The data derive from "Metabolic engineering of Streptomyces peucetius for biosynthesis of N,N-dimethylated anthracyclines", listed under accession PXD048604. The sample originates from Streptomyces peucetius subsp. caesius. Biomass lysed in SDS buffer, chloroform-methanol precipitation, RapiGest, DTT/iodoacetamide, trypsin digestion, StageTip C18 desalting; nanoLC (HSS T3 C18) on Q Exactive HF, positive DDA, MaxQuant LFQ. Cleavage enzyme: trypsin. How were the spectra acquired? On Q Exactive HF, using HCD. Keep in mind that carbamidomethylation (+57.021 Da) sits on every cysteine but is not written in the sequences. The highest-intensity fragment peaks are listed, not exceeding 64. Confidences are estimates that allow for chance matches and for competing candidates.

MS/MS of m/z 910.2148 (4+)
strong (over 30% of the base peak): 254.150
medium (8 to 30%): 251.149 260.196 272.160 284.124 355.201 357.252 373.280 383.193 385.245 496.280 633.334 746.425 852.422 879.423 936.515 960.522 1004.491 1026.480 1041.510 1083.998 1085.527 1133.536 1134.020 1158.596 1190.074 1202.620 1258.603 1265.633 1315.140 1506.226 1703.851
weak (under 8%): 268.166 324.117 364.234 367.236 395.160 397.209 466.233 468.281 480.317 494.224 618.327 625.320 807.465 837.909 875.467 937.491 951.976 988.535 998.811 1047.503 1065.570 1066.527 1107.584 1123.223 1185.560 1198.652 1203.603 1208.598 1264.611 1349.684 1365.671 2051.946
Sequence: ATVILEPDAVLHLVDSCTPQEFHEERYDLLK
ID confidence: 0.99
Other contenders: nothing close
Formula: C162H253N41O52S | Calculated monoisotopic mass: 3636.8134 Da | Matched intensity: 66% | Bonds covered: 18 of 30 | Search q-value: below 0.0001 | Observed mass: 3636.830 Da | Residues whose order the peaks leave open: A1-V3, P7-V10, S16-T18, P19-E21, R26-D28, L30-K31
Annotation: 254.150 is b3-H2O+, 272.160 is b3+, 1004.491 is y25+++, 385.245 is b4+, 1258.603 is y20++, 284.124 is int(PDA), 383.193 is int(PDAV), 1026.480 is y16++, 496.280 is int(PDAVL), 357.252 is a4+, 1202.620 is y9+, 1133.536 is y18++, 852.422 is y13++, 1190.074 is y19++, 633.334 is int(PDAVLH), 373.280 is y3+, 1083.998 is y17++, 1315.140 is y21++, 1703.851 is y13+, 936.515 is y7+, 1506.226 is y25++, 260.196 is y2+, 251.149 is int(LH), 367.236 is b4-H2O+, 1065.570 is y8+, 1349.684 is y10+, 1047.503 is y26+++, 480.317 is b5-H2O+, 2051.946 is y16+, 807.465 is y6+, 364.234 is int(LHL)